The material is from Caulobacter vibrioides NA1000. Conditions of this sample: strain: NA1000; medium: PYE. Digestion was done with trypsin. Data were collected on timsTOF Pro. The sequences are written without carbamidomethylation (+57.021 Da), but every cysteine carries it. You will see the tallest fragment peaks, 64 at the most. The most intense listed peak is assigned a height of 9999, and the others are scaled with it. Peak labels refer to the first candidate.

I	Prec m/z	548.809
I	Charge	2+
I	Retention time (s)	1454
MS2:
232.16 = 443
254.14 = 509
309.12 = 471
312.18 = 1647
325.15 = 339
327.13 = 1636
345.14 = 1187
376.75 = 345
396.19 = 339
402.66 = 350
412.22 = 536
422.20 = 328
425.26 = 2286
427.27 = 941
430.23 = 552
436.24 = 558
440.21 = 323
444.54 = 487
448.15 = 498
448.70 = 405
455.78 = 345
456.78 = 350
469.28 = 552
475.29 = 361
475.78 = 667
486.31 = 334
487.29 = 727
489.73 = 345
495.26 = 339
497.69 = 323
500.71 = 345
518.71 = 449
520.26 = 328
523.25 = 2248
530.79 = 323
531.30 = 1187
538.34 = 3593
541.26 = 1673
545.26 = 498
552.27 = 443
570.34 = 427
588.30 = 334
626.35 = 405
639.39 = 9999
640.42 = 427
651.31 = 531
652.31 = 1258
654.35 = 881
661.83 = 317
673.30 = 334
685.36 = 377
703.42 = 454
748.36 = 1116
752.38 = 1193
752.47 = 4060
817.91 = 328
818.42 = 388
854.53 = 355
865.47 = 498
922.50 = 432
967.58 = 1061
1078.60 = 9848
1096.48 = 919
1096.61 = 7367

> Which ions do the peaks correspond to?
312.18 is y2 | 425.26 is y3 | 538.34 is y4 | 639.39 is y5 | 752.47 is y6 | 376.75 is y6++ | 427.27 is y7++ | 455.78 is y8++ | 967.58 is y9 | 345.14 is b4 | 922.50 is b9 | 475.29 is y9-H2O++ | 475.78 is y9-NH3++ | 327.13 is b4-H2O | 440.21 is b5-H2O | 541.26 is b6-H2O | 654.35 is b7-H2O | 1096.61 is precursor

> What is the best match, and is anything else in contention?
EGGTITLIHR
ID confidence: 99%

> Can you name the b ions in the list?
b4 and b9.

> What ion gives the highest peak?
For m/z 639.39, the assignment is y5: the last 5 residues (TLIHR), charge 1+.

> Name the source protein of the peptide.
Methyltransferase (CCNA_02199, A0A0H3C9T1), residues 160 to 169.